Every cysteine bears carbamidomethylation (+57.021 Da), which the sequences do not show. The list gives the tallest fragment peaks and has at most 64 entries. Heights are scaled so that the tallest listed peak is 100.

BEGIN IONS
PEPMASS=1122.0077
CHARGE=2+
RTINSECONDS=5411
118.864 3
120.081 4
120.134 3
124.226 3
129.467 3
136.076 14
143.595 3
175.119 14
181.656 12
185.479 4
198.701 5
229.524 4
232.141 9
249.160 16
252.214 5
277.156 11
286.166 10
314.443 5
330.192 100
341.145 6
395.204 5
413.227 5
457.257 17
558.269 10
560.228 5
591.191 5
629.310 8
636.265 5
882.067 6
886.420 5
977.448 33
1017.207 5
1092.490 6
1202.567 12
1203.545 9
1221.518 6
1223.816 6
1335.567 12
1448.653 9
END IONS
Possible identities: {"LYACSSLLNEDGQYAYYGR": "99%"}
Precursor mass error: +0.3 ppm | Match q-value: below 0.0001 | Source protein: Conserved protein (Rv0925c, I6Y946) | Position in protein: 117-135 | Taxon: Mycobacterium tuberculosis | Neutral mass: 2242.001 Da | Residues whose order the peaks leave open: L1-Y2, A3-L7, G12-Y14
Peak identities: immonium Y = 136.076, y1 = 175.119, y2 = 232.141, a2 = 249.160, b2 = 277.156, y3 = 395.204, y4 = 558.269, y5 = 629.310, y8 = 977.448, y9 = 1092.490, y10 = 1221.518, y11 = 1335.567, y12 = 1448.653

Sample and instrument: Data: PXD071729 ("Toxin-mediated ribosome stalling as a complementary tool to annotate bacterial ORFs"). The origin of the sample is Mycobacterium tuberculosis H37Rv. For digestion, trypsin was used. The peptides were measured on Orbitrap Eclipse.